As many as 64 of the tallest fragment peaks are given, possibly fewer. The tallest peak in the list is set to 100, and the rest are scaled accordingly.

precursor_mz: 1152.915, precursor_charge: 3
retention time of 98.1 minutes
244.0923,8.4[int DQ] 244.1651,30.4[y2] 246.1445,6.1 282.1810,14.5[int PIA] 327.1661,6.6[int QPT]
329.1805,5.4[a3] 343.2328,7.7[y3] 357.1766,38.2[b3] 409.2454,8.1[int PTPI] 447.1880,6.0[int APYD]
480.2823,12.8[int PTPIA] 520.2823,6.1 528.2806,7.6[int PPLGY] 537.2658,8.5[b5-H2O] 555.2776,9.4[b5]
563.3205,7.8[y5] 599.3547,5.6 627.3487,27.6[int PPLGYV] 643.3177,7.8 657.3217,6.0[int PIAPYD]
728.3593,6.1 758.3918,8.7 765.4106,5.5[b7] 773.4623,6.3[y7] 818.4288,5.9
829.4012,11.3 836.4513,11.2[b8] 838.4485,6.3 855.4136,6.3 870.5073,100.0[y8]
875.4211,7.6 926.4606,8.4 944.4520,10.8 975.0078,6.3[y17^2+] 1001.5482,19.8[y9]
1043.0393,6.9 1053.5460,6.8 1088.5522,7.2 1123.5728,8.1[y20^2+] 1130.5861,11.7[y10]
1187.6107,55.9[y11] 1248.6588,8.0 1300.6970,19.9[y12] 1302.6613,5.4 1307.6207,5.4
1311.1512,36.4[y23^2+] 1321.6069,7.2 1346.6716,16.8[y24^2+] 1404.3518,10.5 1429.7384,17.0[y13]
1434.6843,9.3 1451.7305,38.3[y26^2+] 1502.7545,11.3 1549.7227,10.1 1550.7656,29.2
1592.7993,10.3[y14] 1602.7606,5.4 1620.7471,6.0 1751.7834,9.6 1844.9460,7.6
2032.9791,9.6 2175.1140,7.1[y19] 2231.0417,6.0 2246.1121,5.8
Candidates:
  LDQPTPIAPYDAPEKDLYEIGEMPPLGYVPK	high
PTMs: none | Explained intensity: 69% | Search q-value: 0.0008 | Protein match: Crotonyl-CoA reductase (Pden_3873, A1B8U5) | Cleavage: one end was not made by the enzyme | Stretches of unproven order: L1-Q3, P4-T5, P6-I7, P9-D11, P13-E14, K15-L17, P25-L26, G27-Y28, P30-K31

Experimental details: The sample was taken from Paracoccus denitrificans SD1. Sample conditions: material: cells. Proteolysis was carried out with trypsin. The peptide ions were fragmented by HCD; the mass spectrometer was Orbitrap Exploris 480.